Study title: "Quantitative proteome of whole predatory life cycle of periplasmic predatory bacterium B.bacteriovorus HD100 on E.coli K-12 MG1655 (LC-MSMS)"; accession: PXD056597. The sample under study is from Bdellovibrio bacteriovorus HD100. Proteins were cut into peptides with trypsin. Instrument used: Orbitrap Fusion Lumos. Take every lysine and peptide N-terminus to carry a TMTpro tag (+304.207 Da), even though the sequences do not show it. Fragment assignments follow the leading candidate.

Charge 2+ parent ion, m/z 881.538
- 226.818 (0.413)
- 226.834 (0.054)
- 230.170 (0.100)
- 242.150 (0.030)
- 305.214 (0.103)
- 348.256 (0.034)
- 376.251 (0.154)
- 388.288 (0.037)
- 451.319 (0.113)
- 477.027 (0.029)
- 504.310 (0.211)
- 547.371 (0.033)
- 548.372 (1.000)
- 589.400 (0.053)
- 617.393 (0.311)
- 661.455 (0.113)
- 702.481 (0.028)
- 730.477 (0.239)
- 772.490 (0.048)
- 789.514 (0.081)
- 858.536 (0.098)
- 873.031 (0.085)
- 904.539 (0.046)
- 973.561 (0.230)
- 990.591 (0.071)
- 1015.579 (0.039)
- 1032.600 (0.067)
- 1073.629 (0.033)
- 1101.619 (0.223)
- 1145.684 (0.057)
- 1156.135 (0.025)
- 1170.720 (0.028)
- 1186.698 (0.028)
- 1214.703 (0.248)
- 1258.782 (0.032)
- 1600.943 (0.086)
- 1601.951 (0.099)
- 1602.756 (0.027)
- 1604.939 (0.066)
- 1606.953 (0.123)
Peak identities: {"451.319": "y1", "548.372": "y2", "661.455": "y3", "789.514": "y4", "904.539": "y5", "1032.600": "y6", "1145.684": "y7", "376.251": "b1", "504.310": "b2", "617.393": "b3", "730.477": "b4", "858.536": "b5", "973.561": "b6", "1101.619": "b7", "1214.703": "b8", "772.490": "y4-NH3", "1015.579": "y6-NH3", "348.256": "a1", "589.400": "a3", "702.481": "a4", "1073.629": "a7", "873.031": "parent-NH3 2+", "242.150": "internal-QL", "305.214": "intact tag"}
Sequence: AQLIQDQLPK
Confidence: 0.99
Molecular formula: C67[13C]14H138N16[15N]4O22
Calculated monoisotopic mass: 1761.0646 Da
Cleavages seen: 9 of 9
Taxon: Bdellovibrio bacteriovorus
Measured neutral mass: 1761.061 Da